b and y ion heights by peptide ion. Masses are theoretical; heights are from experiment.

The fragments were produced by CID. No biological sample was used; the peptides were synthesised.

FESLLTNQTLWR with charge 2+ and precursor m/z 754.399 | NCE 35
918.479|100 y7,
1031.563|47 y8,
817.432|38 y6,
361.198|29 y2,
575.330|27 y4,
1231.679|20 y10,
474.282|17 y3,
703.389|15 y5,
590.318|14 b5,
616.343|13 y10++,
1147.599|12 b10,
459.743|11 y7++,
572.827|11 y9++,
277.118|10 b2,
1144.647|10 y9,
933.468|9 b8,
364.150|8 b3,
1333.679|8 b11,
691.366|7 b6,
1034.515|7 b9,
477.234|5 b4,
516.285|4 y8++,
805.409|3 b7,
680.865|2 y11++

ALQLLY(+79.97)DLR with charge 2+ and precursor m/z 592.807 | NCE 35
646.260|100 y4,
872.428|84 y6,
759.344|70 y5,
500.747|68 y7++,
539.355|54 b5,
313.187|36 b3,
426.271|32 b4,
1010.496|22 b8,
403.230|13 y3,
288.203|12 y2,
380.175|11 y5++,
782.385|10 b6,
897.412|10 b7,
175.119|5 y1,
185.128|5 b2,
557.289|5 y8++,
1000.486|4 y7

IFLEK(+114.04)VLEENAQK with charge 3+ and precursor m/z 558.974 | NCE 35
707.880|100 y11++,
718.337|39 y6,
589.294|23 y5,
781.415|23 y12++,
465.748|22 y8++,
261.160|20 b2,
479.292|19 b7++,
764.904|17 b12++,
651.338|16 y10++,
844.493|14 b6,
416.214|13 y7++,
831.421|13 y7,
503.286|11 b4,
543.813|9 b8++,
374.244|7 b3,
460.251|7 y4,
586.817|7 y9++,
745.424|5 b5,
700.875|4 b11++,
608.335|3 b9++,
957.577|3 b7,
359.672|2 y6++,
665.356|2 b10++,
275.171|1 y2,
930.489|1 y8

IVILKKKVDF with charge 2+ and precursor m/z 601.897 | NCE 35
519.358|100 b9++,
495.821|69 y8++,
764.466|32 y6,
545.355|31 y9++,
877.551|31 y7,
990.635|28 y8,
636.372|25 y5,
213.160|18 b2,
326.244|16 b3,
439.328|12 b4,
922.681|12 b8,
281.113|11 y2,
461.844|11 b8++,
508.277|11 y4,
823.613|8 b7,
695.518|6 b6,
382.737|4 y6++,
412.310|4 b7++,
567.423|3 b5